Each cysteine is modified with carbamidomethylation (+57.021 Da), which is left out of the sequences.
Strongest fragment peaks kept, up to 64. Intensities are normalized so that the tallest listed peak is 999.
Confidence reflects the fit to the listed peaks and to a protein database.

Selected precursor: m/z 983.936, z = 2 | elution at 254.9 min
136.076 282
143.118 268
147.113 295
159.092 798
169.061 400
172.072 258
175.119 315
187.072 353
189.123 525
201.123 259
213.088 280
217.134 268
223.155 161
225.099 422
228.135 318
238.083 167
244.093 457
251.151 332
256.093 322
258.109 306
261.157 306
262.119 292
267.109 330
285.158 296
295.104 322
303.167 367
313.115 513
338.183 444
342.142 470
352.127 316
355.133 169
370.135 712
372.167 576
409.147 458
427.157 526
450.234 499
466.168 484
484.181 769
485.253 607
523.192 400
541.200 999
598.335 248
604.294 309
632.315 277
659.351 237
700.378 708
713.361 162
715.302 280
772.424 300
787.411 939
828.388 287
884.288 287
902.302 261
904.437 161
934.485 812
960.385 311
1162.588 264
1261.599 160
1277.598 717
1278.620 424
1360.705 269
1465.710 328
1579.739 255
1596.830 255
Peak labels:
189.123: y2 +GL
303.167: y4 +GG
450.234: y5 +F
700.378: y7 +HI
787.411: y8 +S
934.485: y9 +F
1162.588: y11 +DI
1579.739: y16
187.072: b2 +EG
228.135: y3-H2O
285.158: y4-H2O
169.061: b2-H2O
256.093: b3-H2O
313.115: b4-H2O
370.135: b5-H2O
427.157: b6-H2O
484.181: b7-H2O
541.200: b8-H2O
902.302: b11-H2O
172.072: internal GGG
262.119: internal FGG
338.183: internal SHI
372.167: internal FSH
485.253: internal IFSH
Top hit: EGSGGGGGMDDIFSHIFGGGL - 99%
Elemental formula: C84H123N23O30S
Monoisotopic mass: 1965.8527 Da
Source protein: DnaJ homolog subfamily A member 2 (DNAJA2, O60884)
Protein positions: 76-96
Protein's organism: Homo sapiens

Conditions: Origin (species): Homo sapiens. Recorded for this sample: material: colon mucosa biopsy (sigmoid); clinical group: healthy control; method: nanoLC C18, Q Exactive Plus, positive DDA, label-free. Tandem mass spectra were obtained by HCD.